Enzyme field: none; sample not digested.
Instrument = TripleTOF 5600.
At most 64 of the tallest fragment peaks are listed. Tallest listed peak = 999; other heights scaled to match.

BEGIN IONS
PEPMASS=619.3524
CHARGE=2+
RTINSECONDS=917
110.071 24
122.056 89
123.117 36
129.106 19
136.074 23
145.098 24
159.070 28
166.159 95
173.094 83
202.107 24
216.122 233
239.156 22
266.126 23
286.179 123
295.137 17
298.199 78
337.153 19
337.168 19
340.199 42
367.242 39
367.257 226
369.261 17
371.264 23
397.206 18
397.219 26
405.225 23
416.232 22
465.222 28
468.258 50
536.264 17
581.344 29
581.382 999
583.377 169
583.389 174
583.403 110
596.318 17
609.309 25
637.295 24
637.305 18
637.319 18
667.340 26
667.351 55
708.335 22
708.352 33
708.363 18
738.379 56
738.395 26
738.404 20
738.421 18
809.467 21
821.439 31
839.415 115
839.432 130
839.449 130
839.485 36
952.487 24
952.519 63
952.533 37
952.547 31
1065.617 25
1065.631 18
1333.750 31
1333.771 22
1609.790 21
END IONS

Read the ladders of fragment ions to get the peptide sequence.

Precursor neutral mass is 1236.690 Da (m/z 619.3524, charge state 2+).

y ladder as read from the C-terminus, with water plus a proton (19.018) as the base:
y ion 340.199: +321.181 = an unresolved gap
y ion 397.219: +57.020 = G
y ion 468.258: +71.039 = A
y ion 596.318: +128.060 = Q
y ion 667.351: +71.033 = A
y ion 738.395: +71.044 = A
y ion 839.432: +101.037 = T
y ion 952.519: +113.087 = L/I
y ion 1065.617: +113.098 = L/I
Gap from the last y ion to MH+: 172.08 = tentatively A + T, order unknown

Start at 1.007 (a proton) and follow the b series from the N-terminus:
b2 173.094: +172.087 = tentatively A + T, order unknown
b3 286.179: +113.085 = L/I

From these steps alone: [172.087 Da]LLTAAQAG[321.181 Da]. Mass does not tell L from I, so L stands for either.

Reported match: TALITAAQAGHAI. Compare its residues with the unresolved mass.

172.087: TA, 172.085 by calculation
321.181: HAI, 321.180 by calculation
Whole peptide: calculated 1236.683 Da, measured 1236.690.

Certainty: 99%
Matched peaks:
- 340.199: y3
- 397.219: y4
- 468.258: y5
- 596.318: y6
- 667.351: y7
- 738.395: y8
- 839.432: y9
- 952.519: y10
- 1065.617: y11
- 173.094: b2
- 286.179: b3
- 821.439: y9-H2O
- 145.098: a2
- 110.071: imm. H